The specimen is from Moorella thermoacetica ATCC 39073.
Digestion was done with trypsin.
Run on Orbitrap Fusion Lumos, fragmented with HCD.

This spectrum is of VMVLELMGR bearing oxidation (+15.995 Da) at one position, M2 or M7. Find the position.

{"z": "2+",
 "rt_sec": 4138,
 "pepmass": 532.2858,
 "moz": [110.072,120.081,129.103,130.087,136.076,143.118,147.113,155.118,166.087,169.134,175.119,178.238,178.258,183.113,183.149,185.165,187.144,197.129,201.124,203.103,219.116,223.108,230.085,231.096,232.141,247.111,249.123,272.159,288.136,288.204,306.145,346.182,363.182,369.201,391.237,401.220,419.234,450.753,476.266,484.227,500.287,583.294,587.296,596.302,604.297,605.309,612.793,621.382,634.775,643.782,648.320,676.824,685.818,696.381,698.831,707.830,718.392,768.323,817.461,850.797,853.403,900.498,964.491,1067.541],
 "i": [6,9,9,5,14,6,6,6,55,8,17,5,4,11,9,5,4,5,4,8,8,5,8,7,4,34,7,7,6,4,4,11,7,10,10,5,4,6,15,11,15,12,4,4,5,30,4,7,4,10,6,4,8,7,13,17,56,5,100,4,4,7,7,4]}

Agreement with b2 at 247.111, y6 at 718.392 and y7 at 817.461 is found for M2 but not for M7. The modified site is M2, giving VM[Oxidation]VLELMGR.

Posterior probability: 0.99
Annotated peaks: {"175.119": "y1", "183.113": "b2-CH4SO", "219.116": "a2", "232.141": "y2", "247.111": "b2", "346.182": "b3", "363.182": "y3", "476.266": "y4", "500.287": "p-CH4SO 2+", "587.296": "y5-H2O", "605.309": "y5", "718.392": "y6", "817.461": "y7", "900.498": "y8-CH4SO", "964.491": "y8"}